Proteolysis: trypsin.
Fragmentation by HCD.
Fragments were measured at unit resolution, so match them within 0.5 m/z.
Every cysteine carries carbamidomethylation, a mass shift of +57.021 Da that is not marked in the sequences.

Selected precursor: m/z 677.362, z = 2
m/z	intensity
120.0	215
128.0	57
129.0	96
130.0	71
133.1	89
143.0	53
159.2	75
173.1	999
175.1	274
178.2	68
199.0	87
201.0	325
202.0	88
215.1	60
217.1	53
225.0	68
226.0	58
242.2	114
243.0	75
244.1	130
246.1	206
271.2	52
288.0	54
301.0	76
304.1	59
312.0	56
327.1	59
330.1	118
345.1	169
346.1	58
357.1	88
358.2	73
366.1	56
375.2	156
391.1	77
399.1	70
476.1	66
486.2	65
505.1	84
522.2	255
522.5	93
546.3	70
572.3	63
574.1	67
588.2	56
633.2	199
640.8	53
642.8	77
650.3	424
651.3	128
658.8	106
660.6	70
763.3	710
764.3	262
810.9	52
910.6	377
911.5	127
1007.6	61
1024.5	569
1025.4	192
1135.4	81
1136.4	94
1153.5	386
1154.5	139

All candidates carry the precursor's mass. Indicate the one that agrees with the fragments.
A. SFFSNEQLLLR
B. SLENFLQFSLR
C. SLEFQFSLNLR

B

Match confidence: firm
Ions assigned: 120.0: immonium F, 173.1: a2, 175.1: y1, 201.0: b2, 271.2: y2-NH3, 288.0: y2, 312.0: b3-H2O, 330.1: b3, 357.1: y3-H2O, 375.2: y3, 522.2: y4, 633.2: y5-NH3, 650.3: y5, 651.3: y5 iso1, 763.3: y6, 764.3: y6 iso1, 910.6: y7, 911.5: y7 iso1, 1024.5: y8, 1025.4: y8 iso1, 1135.4: y9-H2O, 1153.5: y9, 1154.5: y9 iso1